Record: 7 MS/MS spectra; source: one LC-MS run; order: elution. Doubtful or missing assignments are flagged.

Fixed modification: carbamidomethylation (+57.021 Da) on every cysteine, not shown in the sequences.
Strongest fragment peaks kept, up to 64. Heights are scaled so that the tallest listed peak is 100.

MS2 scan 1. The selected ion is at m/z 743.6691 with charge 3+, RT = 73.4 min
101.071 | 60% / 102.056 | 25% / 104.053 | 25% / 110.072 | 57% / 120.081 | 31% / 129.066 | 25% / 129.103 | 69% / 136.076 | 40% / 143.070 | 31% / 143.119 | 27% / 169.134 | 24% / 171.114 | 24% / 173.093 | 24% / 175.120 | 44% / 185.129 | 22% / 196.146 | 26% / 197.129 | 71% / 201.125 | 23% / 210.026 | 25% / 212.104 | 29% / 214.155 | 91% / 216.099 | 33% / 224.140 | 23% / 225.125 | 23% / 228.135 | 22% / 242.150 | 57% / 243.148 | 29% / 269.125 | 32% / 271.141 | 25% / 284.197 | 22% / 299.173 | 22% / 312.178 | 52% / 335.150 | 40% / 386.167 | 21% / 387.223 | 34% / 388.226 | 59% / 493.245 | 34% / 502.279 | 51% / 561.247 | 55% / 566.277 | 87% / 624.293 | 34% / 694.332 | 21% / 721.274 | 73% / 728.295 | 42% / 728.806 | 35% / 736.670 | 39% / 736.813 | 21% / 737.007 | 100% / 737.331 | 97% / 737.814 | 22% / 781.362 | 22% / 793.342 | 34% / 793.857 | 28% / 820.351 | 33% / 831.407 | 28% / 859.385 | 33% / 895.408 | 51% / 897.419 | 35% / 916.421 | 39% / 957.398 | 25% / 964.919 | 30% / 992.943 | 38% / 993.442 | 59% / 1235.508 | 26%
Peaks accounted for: y1 +R (175.120) | y2 +C (335.150) | y4 +PE (561.247) | y5 +C (721.274) | y6 +V (820.351) | y7 +H (957.398) | y11²⁺ (736.813) | y15²⁺ (964.919) | y16²⁺ +G (993.442) | b2 +QL (242.150) | b3 +G (299.173) | y11-NH3²⁺ (728.295) | b2-H2O (224.140) | b2-NH3 (225.125) | b5-H2O (493.245) | b6-H2O (624.293) | a1 (101.071) | a2 (214.155) | parent-H2O³⁺ (737.007) | parent-NH3³⁺ (737.331) | int LG-CO (143.119) | int LG (171.114) | imm. E (102.056) | imm. M (104.053) | imm. H (110.072)
Shortlist:
#1 QLGPN[Deamidated]MIQQMQHVCPECR via the M+2 peak: 80%

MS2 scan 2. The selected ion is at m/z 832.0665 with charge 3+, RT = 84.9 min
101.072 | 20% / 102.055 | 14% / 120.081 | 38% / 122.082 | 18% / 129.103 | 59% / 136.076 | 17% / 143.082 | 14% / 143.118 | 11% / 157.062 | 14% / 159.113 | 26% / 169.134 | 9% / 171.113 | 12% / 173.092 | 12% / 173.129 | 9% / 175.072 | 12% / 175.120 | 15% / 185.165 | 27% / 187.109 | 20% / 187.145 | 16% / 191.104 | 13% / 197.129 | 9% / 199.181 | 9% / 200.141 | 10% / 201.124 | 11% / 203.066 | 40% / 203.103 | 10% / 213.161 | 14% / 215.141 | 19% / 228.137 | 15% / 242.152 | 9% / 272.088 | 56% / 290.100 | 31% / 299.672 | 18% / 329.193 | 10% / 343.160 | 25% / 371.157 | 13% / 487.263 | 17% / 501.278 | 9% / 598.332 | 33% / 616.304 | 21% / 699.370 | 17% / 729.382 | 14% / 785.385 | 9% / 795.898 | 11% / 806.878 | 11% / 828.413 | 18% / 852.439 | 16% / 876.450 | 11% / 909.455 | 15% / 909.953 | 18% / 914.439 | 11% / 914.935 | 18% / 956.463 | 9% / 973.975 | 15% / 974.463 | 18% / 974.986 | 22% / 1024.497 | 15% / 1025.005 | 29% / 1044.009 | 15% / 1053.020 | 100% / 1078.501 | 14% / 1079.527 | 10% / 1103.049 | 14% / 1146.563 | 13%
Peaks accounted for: y1 +R (175.120) | y3 +GP (329.193) | y5 +SA (487.263) | y6 +E (616.304) | y7 +L (729.382) | y8 +F (876.450) | y10 +SD (1078.501) | y14²⁺ (795.898) | y15²⁺ +I (852.439) | y16²⁺ +N (909.455) | y17²⁺ +E (973.975) | y18²⁺ +T (1024.497) | y19²⁺ +G (1053.020) | b2 +SD (203.066) | b3 +S (290.100) | y9-NH3 (974.463) | y19-H2O²⁺ (1044.009) | b3-H2O (272.088) | b4-H2O (371.157) | a2 (175.072) | int SV-CO (159.113) | int SV (187.109) | int NI-CO (200.141) | int NI (228.137) | imm. E (102.055) | imm. F (120.081) | y16²⁺ isotope (909.953) | y18²⁺ isotope (1025.005)
Shortlist:
#1 SDSVGTENINRLESDFLESAGPR via the M+1 peak: 95%
Modifications: none | Intensity explained: 53% | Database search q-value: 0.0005 | Species: Marchantia polymorpha | Order not shown by the fragments: S1-D2, N10-E13, S14-D15, S19-A20, G21-P22

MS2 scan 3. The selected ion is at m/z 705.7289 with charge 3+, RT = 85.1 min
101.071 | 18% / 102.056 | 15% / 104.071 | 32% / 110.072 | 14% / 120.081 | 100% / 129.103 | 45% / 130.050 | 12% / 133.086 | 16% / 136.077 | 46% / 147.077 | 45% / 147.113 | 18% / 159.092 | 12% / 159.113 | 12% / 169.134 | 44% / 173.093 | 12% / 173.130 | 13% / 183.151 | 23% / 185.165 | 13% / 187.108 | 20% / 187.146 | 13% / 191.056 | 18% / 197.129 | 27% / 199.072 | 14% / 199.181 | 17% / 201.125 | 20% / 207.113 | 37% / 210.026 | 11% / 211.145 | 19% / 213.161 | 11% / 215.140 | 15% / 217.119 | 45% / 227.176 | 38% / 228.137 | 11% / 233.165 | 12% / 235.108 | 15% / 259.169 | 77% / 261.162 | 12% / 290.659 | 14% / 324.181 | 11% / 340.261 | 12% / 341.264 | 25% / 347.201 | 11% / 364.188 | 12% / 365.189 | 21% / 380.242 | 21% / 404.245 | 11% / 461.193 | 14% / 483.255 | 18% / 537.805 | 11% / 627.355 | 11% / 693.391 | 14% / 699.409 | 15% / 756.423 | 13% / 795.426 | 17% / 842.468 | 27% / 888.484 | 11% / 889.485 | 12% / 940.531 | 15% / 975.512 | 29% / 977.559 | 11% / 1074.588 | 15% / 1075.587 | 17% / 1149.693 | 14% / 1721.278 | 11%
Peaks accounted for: y1 +K (147.113) | y3²⁺ +VV (173.130) | y8 (888.484) | y9 +S (975.512) | y10 +V (1074.588) | y10²⁺ (537.805) | y13²⁺ +PLI (699.409) | y14²⁺ +N (756.423) | y16²⁺ +TA (842.468) | y18²⁺ +PV (940.531) | y18³⁺ (627.355) | b2 +FS (235.108) | y1-H2O (129.103) | a2 (207.113) | int PVTAN (483.255) | imm. F (120.081) | imm. W (159.092) | y8 isotope (889.485) | y10 isotope (1075.587)
Shortlist:
#1 FSPVTANPLIVSGGWDKVVK via the M+1 peak: 90%
Modifications: none | Intensity explained: 33% | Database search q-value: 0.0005 | Species: Marchantia polymorpha | Order not shown by the fragments: F1-S2, P3-V4, T5-A6, P8-I10, G13-K17

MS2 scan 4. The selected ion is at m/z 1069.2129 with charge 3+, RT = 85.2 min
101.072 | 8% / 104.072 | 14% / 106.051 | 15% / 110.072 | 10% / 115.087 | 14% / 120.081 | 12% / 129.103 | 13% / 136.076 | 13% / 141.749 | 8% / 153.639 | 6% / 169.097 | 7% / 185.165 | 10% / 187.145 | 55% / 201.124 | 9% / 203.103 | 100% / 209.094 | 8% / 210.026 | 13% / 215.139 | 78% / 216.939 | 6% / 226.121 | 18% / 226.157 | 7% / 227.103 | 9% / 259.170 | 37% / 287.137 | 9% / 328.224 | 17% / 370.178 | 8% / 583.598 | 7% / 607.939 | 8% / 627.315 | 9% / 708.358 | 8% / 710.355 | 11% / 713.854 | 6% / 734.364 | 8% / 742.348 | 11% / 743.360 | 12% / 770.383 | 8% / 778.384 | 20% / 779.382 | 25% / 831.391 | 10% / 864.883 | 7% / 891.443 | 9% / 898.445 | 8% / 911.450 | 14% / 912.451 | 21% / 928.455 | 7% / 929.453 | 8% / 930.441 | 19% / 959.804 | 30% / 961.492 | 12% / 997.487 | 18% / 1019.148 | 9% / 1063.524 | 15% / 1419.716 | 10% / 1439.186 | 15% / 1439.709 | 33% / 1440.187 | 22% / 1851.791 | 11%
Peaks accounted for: y6 (734.364) | y9 +GGI (961.492) | y13 (1419.716) | y13²⁺ (710.355) | y26²⁺ (1439.186) | y26³⁺ (959.804) | b2 +TI (215.139) | b3 +L (328.224) | y1-H2O (129.103) | b8-H2O (928.455) | b19-NH3²⁺ (1063.524) | a2 (187.145) | imm. Q (101.072) | imm. Y (136.076) | b8-H2O isotope (929.453)
Shortlist:
#1 TILPQYDDIVKDEGVVLDETGGINEESKK via the M+1 peak: 60%

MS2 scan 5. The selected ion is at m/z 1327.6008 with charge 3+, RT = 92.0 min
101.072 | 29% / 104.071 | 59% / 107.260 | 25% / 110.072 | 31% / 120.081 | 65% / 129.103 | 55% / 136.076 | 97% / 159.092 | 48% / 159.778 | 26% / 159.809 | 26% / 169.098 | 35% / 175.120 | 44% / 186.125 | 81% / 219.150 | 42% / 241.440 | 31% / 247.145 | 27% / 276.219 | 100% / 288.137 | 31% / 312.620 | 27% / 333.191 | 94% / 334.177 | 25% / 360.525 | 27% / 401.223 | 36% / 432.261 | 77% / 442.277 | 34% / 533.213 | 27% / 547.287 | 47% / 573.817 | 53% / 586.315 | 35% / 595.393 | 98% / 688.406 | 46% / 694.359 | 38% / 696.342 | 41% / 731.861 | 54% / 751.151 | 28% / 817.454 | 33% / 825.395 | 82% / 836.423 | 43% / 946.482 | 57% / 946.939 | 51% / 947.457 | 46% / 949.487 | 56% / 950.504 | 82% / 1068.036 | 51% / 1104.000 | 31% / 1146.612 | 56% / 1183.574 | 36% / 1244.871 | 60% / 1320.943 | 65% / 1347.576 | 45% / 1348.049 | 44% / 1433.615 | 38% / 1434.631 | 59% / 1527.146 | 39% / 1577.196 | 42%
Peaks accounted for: y1 +R (175.120) | y3 +AS (333.191) | y6 +QKV (688.406) | y7 +E (817.454) | y8 +E (946.482) | y10 +SL (1146.612) | y10²⁺ (573.817) | y19²⁺ (1104.000) | y24²⁺ (1347.576) | y26²⁺ +AT (1433.615) | y28²⁺ +TW (1577.196) | b2 +VF (247.145) | b4 +GK (432.261) | b5 +D (547.287) | b6 +F (694.359) | b7 +M (825.395) | b10 +TWA (1183.574) | a2 (219.150) | parent-NH3³⁺ (1320.943) | int GK (186.125) | int TW (288.137) | imm. Q (101.072) | imm. F (120.081) | imm. W (159.092)
Shortlist:
#1 VFGKDFMTWATGEDADESVWEDAEDSLEEQKVASR via the M+3 peak: 90%
Modifications: none | Intensity explained: 45% | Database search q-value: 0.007 | Species: Marchantia polymorpha | Order not shown by the fragments: V1-F2, G3-K4, T8-W9, G12-D16, E17-D25, S26-L27, Q30-V32, A33-S34

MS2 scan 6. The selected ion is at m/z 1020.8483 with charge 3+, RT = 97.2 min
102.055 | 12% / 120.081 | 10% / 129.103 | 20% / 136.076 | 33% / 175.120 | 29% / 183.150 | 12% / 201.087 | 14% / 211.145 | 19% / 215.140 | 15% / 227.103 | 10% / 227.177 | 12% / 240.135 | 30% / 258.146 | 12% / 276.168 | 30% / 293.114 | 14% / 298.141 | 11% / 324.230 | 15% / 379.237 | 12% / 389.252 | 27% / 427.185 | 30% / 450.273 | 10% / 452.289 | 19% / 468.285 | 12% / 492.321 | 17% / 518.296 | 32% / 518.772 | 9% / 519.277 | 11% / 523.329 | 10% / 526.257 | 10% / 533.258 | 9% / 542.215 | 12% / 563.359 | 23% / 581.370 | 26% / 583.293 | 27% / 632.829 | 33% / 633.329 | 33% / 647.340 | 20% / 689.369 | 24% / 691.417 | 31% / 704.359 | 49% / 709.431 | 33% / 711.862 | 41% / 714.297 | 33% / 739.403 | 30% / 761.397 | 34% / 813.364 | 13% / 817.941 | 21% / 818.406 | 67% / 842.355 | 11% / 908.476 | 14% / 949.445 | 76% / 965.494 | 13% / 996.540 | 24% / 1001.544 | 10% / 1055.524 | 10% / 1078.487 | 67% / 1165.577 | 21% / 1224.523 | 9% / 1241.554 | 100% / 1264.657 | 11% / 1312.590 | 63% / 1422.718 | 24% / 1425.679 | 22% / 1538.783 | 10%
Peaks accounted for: y1 +R (175.120) | y2 +T (276.168) | y3 +L (389.252) | y4 +E (518.296) | y5 +E (647.340) | y6 +G (704.359) | y7 +N (818.406) | y8 +M (949.445) | y9 +E (1078.487) | y10 +Y (1241.554) | y11 +A (1312.590) | y12 +L (1425.679) | b3 +ASV (258.146) | b5 +PL (468.285) | b6 +L (581.370) | b7 +Q (709.431) | b10 +ATD (996.540) | b14 (1422.718) | y10-NH3 (1224.523) | b3-H2O (240.135) | b5-H2O (450.273) | b6-H2O (563.359) | b7-H2O (691.417) | int PL-CO (183.150) | int EA (201.087) | int PL (211.145) | int LT (215.140) | int PE (227.103) | int LL (227.177) | int YE (293.114) | int PEA (298.141) | int PLL (324.230) | int PEAE (427.185) | int PLLQ (452.289) | int PLLQA (523.329) | int PEAEV (526.257) | imm. E (102.055) | imm. Y (136.076)
Shortlist:
#1 ASVPLLQATDPEAEVLLAYEMNGEELTR via the M+1 peak: 99%
Modifications: none | Intensity explained: 68% | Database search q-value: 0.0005 | Order not shown by the fragments: A1-V3, P4-L5, A8-D10, P11-E14, V15-L16

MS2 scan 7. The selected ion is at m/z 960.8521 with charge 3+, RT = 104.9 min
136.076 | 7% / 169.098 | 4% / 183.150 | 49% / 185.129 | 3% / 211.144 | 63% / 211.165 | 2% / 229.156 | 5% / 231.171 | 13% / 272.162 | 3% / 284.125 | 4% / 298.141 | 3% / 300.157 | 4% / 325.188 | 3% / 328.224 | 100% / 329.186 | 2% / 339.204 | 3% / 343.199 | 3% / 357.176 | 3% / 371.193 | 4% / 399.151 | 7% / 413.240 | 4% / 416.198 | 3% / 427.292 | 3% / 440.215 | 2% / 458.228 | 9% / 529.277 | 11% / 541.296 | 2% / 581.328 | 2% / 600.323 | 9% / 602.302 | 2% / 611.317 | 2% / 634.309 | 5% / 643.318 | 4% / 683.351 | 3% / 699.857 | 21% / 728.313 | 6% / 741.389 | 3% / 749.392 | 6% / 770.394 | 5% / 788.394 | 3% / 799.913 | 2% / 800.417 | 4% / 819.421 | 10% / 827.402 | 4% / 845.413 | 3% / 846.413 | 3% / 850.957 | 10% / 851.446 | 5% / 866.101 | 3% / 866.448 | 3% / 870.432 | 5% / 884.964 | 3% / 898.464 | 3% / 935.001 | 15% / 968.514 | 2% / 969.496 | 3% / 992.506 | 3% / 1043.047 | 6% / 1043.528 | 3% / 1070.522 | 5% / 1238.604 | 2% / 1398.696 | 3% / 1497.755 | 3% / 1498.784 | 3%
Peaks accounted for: y2 +LV (231.171) | y3 +P (328.224) | y4 +V (427.292) | b4 (416.198) | b5 +I (529.277) | b6 +A (600.323) | b8 +TS (788.394) | b9 +G (845.413) | b12 +PGA (1070.522) | b15 +TNL (1398.696) | b16 +V (1497.755) | b7-H2O (683.351) | b8-H2O (770.394) | b9-H2O (827.402) | int TGLA (343.199) | int GLAD (357.176) | int LADA (371.193) | int DALL (413.240)
Shortlist:
#1 VGVCIATSGPGATNLVTGLADALLDSVPLV: 90%
Modifications: only the fixed ones | Mass error: +1.1 ppm | Intensity explained: 36% | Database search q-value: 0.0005 | Order not shown by the fragments: V1-C4, T7-S8, P10-A12, T13-L15, T17-S26, L29-V30

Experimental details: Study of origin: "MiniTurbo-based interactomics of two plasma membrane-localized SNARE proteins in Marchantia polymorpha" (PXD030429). Biological source: Marchantia polymorpha. The study sets up miniTurbo-based proximity biotin labelling in the liverwort Marchantia polymorpha, using the plasma membrane SNARE proteins MpSYP12A and MpSYP13B as baits. Streptavidin pulldowns are compared with a Myc co-immunoprecipitation approach to identify candidate interactors of each SNARE. Cleavage enzyme: trypsin. Instrument: Q Exactive (fragmentation by HCD).